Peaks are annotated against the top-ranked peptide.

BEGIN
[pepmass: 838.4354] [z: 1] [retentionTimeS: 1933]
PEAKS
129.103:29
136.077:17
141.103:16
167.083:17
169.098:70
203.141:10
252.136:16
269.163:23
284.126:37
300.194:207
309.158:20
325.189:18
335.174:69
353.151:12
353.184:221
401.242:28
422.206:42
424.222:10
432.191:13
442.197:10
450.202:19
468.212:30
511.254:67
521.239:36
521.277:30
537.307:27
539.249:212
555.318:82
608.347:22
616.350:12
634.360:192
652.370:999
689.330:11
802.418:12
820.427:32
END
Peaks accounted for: 141.103 is int(AP-28); 169.098 is int(AP); 203.141 is y2; 252.136 is int(PPG); 284.126 is b3; 300.194 is y3; 353.184 is int(PPGT); 401.242 is y4; 424.222 is int(PGTPA); 511.254 is a6; 521.239 is b6-18; 521.277 is int(PPGTPA); 537.307 is y6-18; 539.249 is b6; 555.318 is y6; 634.360 is y7-18; 652.370 is y7; 689.330 is b8-18; 820.427 is prec-18
Likeliest peptide: DAPPGTPAI
Estimated confidence: 99%
Alternative assignments: none found
Chemical formula: C37H59N9O13 | Measured neutral mass: 837.428 Da | Order not fixed by the main ion series: D1-A2, P4-G5, A8-I9

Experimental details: Source organism: Homo sapiens. Experimental condition: strain: Karpas-1106P; material: cells (cell line); health: primary mediastinal large B-cell lymphoma; extract: HLA class-I bound peptides (W6/32 immunopurification). Undigested sample; no protease applied. The instrument was Q Exactive, and the fragmentation method was HCD.